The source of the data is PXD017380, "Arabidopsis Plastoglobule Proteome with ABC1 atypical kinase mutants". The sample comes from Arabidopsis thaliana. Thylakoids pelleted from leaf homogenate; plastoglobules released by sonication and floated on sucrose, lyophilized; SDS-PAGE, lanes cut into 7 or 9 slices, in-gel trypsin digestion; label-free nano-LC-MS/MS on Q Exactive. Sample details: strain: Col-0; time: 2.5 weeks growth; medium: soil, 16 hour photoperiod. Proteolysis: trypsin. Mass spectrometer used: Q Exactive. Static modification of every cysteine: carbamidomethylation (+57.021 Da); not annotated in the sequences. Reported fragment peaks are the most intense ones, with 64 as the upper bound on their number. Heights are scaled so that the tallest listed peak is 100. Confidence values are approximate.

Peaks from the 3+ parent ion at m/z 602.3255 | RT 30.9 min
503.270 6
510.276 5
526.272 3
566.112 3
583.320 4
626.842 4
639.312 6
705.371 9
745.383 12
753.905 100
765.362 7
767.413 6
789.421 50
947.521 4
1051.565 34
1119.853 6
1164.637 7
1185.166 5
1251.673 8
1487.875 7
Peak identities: 510.276 (y4), 526.272 (y9^2), 639.312 (y5), 705.371 (y13^2), 745.383 (y14-NH3^2), 753.905 (y14^2), 767.413 (y6), 789.421 (y15^2), 1051.565 (y9), 1164.637 (y10), 1251.673 (y11)
Match: VQAPGTSIGNLKESFTR (confident)
Formula: C78H129N23O26
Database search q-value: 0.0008
Precursor neutral mass: 1803.955 Da
Stretches of unproven order: V1-Q2, G5-T6, G9-L11, S14-R17